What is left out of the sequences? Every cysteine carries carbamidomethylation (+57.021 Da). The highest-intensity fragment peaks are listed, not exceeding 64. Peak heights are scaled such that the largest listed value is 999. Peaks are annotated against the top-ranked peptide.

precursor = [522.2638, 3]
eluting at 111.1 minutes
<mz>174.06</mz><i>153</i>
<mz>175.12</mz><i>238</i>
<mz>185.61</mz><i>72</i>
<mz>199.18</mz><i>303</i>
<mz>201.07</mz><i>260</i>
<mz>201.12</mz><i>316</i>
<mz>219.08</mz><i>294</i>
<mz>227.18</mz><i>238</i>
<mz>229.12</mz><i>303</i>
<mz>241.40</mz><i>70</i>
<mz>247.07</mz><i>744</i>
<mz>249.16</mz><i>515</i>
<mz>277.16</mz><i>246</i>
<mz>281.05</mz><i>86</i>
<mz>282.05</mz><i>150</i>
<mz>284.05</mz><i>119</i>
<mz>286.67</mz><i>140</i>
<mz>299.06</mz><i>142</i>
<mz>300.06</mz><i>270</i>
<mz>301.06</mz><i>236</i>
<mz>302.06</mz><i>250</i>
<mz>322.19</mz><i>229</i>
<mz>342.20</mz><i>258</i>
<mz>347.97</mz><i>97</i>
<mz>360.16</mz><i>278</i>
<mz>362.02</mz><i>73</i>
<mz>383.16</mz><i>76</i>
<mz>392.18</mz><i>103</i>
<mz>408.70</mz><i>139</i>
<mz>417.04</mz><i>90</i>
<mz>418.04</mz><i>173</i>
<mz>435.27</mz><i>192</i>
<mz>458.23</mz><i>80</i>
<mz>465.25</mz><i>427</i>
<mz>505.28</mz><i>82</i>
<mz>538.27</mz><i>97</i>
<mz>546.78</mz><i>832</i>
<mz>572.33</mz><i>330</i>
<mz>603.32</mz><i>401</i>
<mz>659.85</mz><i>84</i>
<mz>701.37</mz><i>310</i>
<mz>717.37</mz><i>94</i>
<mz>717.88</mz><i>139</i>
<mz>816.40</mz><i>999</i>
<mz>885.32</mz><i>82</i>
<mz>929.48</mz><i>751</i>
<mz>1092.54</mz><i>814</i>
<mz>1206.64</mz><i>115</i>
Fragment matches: {"175.12": "y1 +R", "322.19": "y2 +F", "435.27": "y3 +L", "572.33": "y4 +H", "286.67": "y4(2+)", "701.37": "y5 +E", "816.40": "y6 +D", "408.70": "y6(2+)", "929.48": "y7 +L", "465.25": "y7(2+)", "1092.54": "y8 +Y", "546.78": "y8(2+)", "603.32": "y9(2+) +L", "717.37": "y11(2+) +DL", "247.07": "b2 +MD", "360.16": "b3 +L", "538.27": "y8-NH3(2+)", "219.08": "a2", "199.18": "int(LL-CO)", "201.12": "int(DL-CO)", "227.18": "int(LL)", "229.12": "int(DL)", "249.16": "int(LY-CO)", "277.16": "int(LY)", "342.20": "int(DLL)", "392.18": "int(YLD)"}
Shortlist:
1. MDLLYLDEHLFR	99%
Intensity explained: 77%
Cleavages seen: 11 of 11
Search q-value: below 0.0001
Protein match: E3 ubiquitin-protein ligase RNF213 (Rnf213, A0A9J7H2D3)
Protein positions: 782-793
Species: Cricetulus griseus
Precursor neutral mass: 1563.770 Da

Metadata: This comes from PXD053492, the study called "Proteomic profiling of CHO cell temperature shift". Sample species: Cricetulus griseus. Experimental condition: strain: CHO-K1 (monoclonal antibody producing); material: cells; medium: SFM-II; treatment: 37 °C (no shift). Digestion was done with trypsin. Measured on Orbitrap Eclipse (HCD).